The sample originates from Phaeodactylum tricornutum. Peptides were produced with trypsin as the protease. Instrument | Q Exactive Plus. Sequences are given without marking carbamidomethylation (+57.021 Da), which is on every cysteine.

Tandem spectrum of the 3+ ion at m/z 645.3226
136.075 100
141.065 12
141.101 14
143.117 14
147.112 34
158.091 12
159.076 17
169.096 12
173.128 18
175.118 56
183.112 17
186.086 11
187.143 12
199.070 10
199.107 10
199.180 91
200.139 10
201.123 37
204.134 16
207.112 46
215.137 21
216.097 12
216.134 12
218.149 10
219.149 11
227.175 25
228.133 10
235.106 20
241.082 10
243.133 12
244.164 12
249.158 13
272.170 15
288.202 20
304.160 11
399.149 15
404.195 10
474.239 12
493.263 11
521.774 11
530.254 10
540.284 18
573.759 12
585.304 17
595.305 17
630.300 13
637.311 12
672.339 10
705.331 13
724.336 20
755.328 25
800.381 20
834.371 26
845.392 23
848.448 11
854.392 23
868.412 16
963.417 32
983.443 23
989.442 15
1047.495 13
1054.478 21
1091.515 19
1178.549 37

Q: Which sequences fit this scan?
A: LIEEGTLSKEECQEIR, firm, 99%

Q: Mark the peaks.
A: y1-NH3 at 158.091 | y1 at 175.118 | a2 at 199.180 | b2 at 227.175 | y2 at 288.202 | y10-H2O++ at 637.311 | y5 at 705.331 | y6 at 834.371 | y14-H2O++ at 845.392 | y14++ at 854.392 | y7 at 963.417 | y8 at 1091.515 | y9 at 1178.549

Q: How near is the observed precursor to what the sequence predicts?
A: Error in ppm: -0.1 (calculated m/z 645.3227).